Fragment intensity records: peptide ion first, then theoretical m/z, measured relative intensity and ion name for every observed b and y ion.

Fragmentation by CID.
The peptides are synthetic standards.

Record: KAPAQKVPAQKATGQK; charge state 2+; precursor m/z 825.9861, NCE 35
(297.192, 5.0) <b3>
(368.229, 1.0) <b4>
(496.288, 2.0) <b5>
(504.278, 8.0) <y5>
(510.303, 2.0) <b10(2+)>
(578.346, 3.0) <y11(2+)>
(609.870, 2.0) <b12(2+)>
(624.383, 10.0) <b6>
(632.373, 5.0) <y6>
(677.894, 4.0) <y13(2+)>
(688.904, 7.0) <b14(2+)>
(723.451, 27.0) <b7>
(726.420, 100.0) <y14(2+)>
(752.933, 22.0) <b15(2+)>
(761.939, 71.0) <y15(2+)>
(928.521, 93.0) <y9>
(1019.600, 4.0) <b10>
(1027.589, 34.0) <y10>
(1147.695, 8.0) <b11>
(1155.684, 8.0) <y11>
(1218.732, 1.0) <b12>
(1283.743, 3.0) <y12>
(1354.780, 1.0) <y13>
(1451.833, 4.0) <y14>

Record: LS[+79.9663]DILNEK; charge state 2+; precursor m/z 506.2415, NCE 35
(147.113, 9.0) <y1>
(252.145, 2.0) <y4(2+)>
(276.155, 40.0) <y2>
(281.090, 28.0) <b2>
(308.687, 1.0) <y5(2+)>
(366.200, 4.0) <y6(2+)>
(390.198, 100.0) <y3>
(396.117, 22.0) <b3>
(449.700, 100.0) <y7(2+)>
(509.201, 2.0) <b4>
(616.366, 49.0) <y5>
(622.285, 20.0) <b5>
(731.393, 74.0) <y6>
(736.328, 16.0) <b6>
(865.370, 10.0) <b7>
(898.392, 35.0) <y7>

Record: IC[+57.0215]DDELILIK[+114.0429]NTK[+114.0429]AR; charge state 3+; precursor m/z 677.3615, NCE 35
(244.651, 1.0) <y3(2+)>
(246.156, 4.0) <y2>
(274.122, 6.0) <b2>
(389.149, 2.0) <b3>
(473.265, 13.0) <y6(2+)>
(488.294, 7.0) <y3>
(504.176, 4.0) <b4>
(529.807, 12.0) <y7(2+)>
(586.349, 18.0) <y8(2+)>
(589.342, 8.0) <y4>
(633.218, 9.0) <b5>
(642.891, 7.0) <y9(2+)>
(664.350, 1.0) <b10(2+)>
(699.433, 7.0) <y10(2+)>
(703.385, 17.0) <y5>
(721.371, 1.0) <b11(2+)>
(746.303, 7.0) <b6>
(763.954, 3.0) <y11(2+)>
(771.895, 3.0) <b12(2+)>
(821.468, 11.0) <y12(2+)>
(859.387, 11.0) <b7>
(878.981, 100.0) <y13(2+)>
(892.964, 2.0) <b13(2+)>
(928.483, 5.0) <b14(2+)>
(945.522, 12.0) <y6>
(958.997, 27.0) <y14(2+)>
(972.471, 7.0) <b8>
(1058.607, 5.0) <y7>
(1085.555, 2.0) <b9>
(1171.691, 4.0) <y8>

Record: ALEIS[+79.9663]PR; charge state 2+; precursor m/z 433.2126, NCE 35
(175.119, 15.0) <y1>
(185.128, 57.0) <b2>
(272.172, 20.0) <y2>
(276.631, 5.0) <y4(2+)>
(314.171, 25.0) <b3>
(341.152, 20.0) <y5(2+)>
(397.694, 21.0) <y6(2+)>
(427.255, 11.0) <b4>
(439.170, 6.0) <y3>
(552.254, 55.0) <y4>
(594.253, 2.0) <b5>
(681.297, 100.0) <y5>
(691.306, 3.0) <b6>

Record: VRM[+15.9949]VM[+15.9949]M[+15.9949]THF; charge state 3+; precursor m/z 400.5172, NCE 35
(128.592, 14.0) <b2(2+)>
(166.086, 12.0) <y1>
(202.110, 2.0) <b3(2+)>
(251.644, 17.0) <b4(2+)>
(256.177, 6.0) <b2>
(276.118, 6.0) <y4(2+)>
(303.145, 6.0) <y2>
(325.162, 44.0) <b5(2+)>
(349.635, 24.0) <y5(2+)>
(449.203, 2.0) <b7(2+)>
(472.687, 6.0) <y7(2+)>
(502.281, 24.0) <b4>
(517.733, 20.0) <b8(2+)>
(551.228, 100.0) <y4>
(649.316, 3.0) <b5>
(698.264, 14.0) <y5>

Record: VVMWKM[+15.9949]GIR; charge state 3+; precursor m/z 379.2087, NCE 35
(199.144, 9.0) <b2>
(330.185, 2.0) <b3>
(345.224, 2.0) <y3>
(396.201, 3.0) <b6(2+)>
(403.721, 3.0) <y6(2+)>
(469.241, 100.0) <y7(2+)>
(518.775, 14.0) <y8(2+)>

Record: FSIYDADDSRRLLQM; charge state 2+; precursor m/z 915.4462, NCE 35
(348.192, 2.0) <b3>
(452.263, 34.0) <y7(2+)>
(509.777, 38.0) <y8(2+)>
(511.255, 2.0) <b4>
(567.290, 6.0) <y9(2+)>
(585.757, 3.0) <b10(2+)>
(602.809, 100.0) <y10(2+)>
(626.282, 3.0) <b5>
(660.386, 16.0) <y5>
(663.807, 11.0) <b11(2+)>
(697.319, 5.0) <b6>
(720.349, 5.0) <b12(2+)>
(741.854, 5.0) <y12(2+)>
(776.891, 14.0) <b13(2+)>
(798.396, 8.0) <y13(2+)>
(812.346, 10.0) <b7>
(816.487, 5.0) <y6>
(840.921, 26.0) <b14(2+)>
(841.912, 21.0) <y14(2+)>
(903.519, 37.0) <y7>
(927.373, 4.0) <b8>
(1018.546, 19.0) <y8>
(1133.573, 4.0) <y9>
(1170.506, 5.0) <b10>
(1204.610, 3.0) <y10>
(1326.607, 1.0) <b11>

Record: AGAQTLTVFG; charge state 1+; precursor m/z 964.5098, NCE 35
(328.162, 1.8) <b4>
(542.293, 8.8) <b6>
(643.341, 8.8) <b7>
(742.409, 100.0) <b8>
(889.478, 64.9) <b9>

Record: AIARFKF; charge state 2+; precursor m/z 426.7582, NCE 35
(166.086, 26.0) <y1>
(185.128, 31.0) <b2>
(256.166, 2.0) <b3>
(280.171, 2.0) <b5(2+)>
(294.181, 5.0) <y2>
(299.179, 1.0) <y4(2+)>
(334.698, 16.0) <y5(2+)>
(344.219, 11.0) <b6(2+)>
(391.240, 22.0) <y6(2+)>
(412.267, 15.0) <b4>
(441.250, 4.0) <y3>
(559.335, 11.0) <b5>
(597.351, 9.0) <y4>
(668.388, 100.0) <y5>
(687.430, 62.0) <b6>
(781.472, 2.0) <y6>

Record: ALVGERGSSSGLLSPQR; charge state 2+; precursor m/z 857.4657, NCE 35
(341.218, 5.8) <b4>
(400.230, 36.5) <y3>
(429.246, 5.8) <y8(2+)>
(470.261, 11.5) <b5>
(472.762, 3.8) <y9(2+)>
(487.262, 28.9) <y4>
(501.254, 5.8) <b11(2+)>
(516.278, 5.8) <y10(2+)>
(544.788, 13.5) <y11(2+)>
(600.346, 23.1) <y5>
(614.338, 17.3) <b13(2+)>
(622.839, 69.2) <y12(2+)>
(626.362, 36.5) <b6>
(683.383, 21.2) <b7>
(687.360, 5.8) <y13(2+)>
(706.381, 5.8) <b15(2+)>
(713.430, 13.5) <y6>
(715.871, 17.3) <y14(2+)>
(765.405, 30.8) <y15(2+)>
(770.416, 53.9) <b8>
(821.947, 51.9) <y16(2+)>
(944.480, 28.9) <b10>
(1001.501, 7.7) <b11>
(1031.548, 15.4) <y10>
(1088.569, 92.3) <y11>
(1114.585, 26.9) <b12>
(1227.669, 67.3) <b13>
(1244.671, 5.8) <y12>
(1314.701, 100.0) <b14>
(1430.735, 5.8) <y14>
(1539.812, 34.6) <b16>

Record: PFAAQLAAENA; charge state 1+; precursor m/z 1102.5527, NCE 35
(316.166, 2.0) <b3>
(387.203, 5.0) <b4>
(404.178, 1.0) <y4>
(515.261, 14.0) <b5>
(588.299, 4.0) <y6>
(628.345, 26.0) <b6>
(699.382, 37.0) <b7>
(716.357, 3.0) <y7>
(770.420, 45.0) <b8>
(787.394, 4.0) <y8>
(858.432, 2.0) <y9>
(899.462, 100.0) <b9>
(1013.505, 58.0) <b10>

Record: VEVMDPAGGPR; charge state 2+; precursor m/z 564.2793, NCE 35
(175.119, 2.0) <y1>
(229.118, 51.0) <b2>
(272.172, 3.0) <y2>
(328.187, 33.0) <b3>
(329.193, 7.0) <y3>
(386.215, 7.0) <y4>
(400.690, 1.0) <y8(2+)>
(450.224, 37.0) <y9(2+)>
(457.252, 10.0) <y5>
(459.227, 14.0) <b4>
(514.745, 5.0) <y10(2+)>
(554.305, 84.0) <y6>
(574.254, 17.0) <b5>
(669.331, 60.0) <y7>
(671.307, 2.0) <b6>
(742.344, 5.0) <b7>
(799.365, 3.0) <b8>
(800.372, 77.0) <y8>
(856.387, 3.0) <b9>
(899.440, 100.0) <y9>

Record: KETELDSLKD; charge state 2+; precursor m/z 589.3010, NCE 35
(258.145, 5.0) <b2>
(262.140, 18.0) <y2>
(358.677, 1.0) <b6(2+)>
(359.193, 4.0) <b3>
(375.224, 3.0) <y3>
(402.193, 2.0) <b7(2+)>
(410.208, 2.0) <y7(2+)>
(458.735, 5.0) <b8(2+)>
(460.732, 5.0) <y8(2+)>
(462.256, 35.0) <y4>
(488.235, 7.0) <b4>
(522.782, 32.0) <b9(2+)>
(525.253, 3.0) <y9(2+)>
(577.283, 15.0) <y5>
(601.319, 8.0) <b5>
(690.367, 13.0) <y6>
(716.346, 39.0) <b6>
(803.378, 11.0) <b7>
(819.409, 13.0) <y7>
(916.462, 100.0) <b8>
(920.457, 37.0) <y8>
(1044.557, 2.0) <b9>
(1049.500, 42.0) <y9>